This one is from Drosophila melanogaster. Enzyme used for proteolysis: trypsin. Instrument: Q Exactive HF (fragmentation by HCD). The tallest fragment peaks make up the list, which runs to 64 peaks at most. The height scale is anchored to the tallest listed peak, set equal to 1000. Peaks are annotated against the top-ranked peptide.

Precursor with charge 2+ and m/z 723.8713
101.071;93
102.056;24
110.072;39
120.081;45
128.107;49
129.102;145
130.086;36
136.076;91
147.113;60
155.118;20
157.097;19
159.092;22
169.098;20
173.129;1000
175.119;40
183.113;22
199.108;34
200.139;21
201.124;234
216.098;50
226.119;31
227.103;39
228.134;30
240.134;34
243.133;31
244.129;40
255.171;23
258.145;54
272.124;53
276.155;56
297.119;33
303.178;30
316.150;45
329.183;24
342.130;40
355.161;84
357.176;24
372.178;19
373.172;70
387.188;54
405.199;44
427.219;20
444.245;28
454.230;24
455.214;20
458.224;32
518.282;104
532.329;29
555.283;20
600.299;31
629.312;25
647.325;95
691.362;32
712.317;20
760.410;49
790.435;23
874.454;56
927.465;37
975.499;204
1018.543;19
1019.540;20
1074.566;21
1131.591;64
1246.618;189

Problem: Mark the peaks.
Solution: {"y1": 147.113, "y2": 276.155, "y3": 405.199, "y4": 518.282, "y5": 647.325, "y6": 760.410, "y7": 874.454, "y8": 975.499, "y9": 1074.566, "y10": 1131.591, "y11": 1246.618, "b2": 201.124, "b3": 316.150, "b4": 373.172, "y1-H2O": 129.102, "y1-NH3": 130.086, "y2-H2O": 258.145, "y3-H2O": 387.188, "y5-H2O": 629.312, "b2-H2O": 183.113, "b4-H2O": 355.161, "b5-H2O": 454.230, "b6-H2O": 555.283, "a2": 173.129, "internal GV": 157.097, "internal NI-CO": 200.139, "internal TN": 216.098, "internal NI": 228.134, "internal IE": 243.133, "internal VDG": 272.124, "internal TNI": 329.183, "internal NIE": 357.176, "internal ELE": 372.178, "internal TNIE": 458.224, "E immonium": 102.056}

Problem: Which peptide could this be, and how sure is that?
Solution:
#1 TVDGVTNIELEEK (prob. 99%)

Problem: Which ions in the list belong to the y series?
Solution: y1, y2, y3, y4, y5, y6, y7, y8, y9, y10 and y11.

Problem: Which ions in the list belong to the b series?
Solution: b2, b3 and b4.

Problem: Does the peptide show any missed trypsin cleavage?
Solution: No.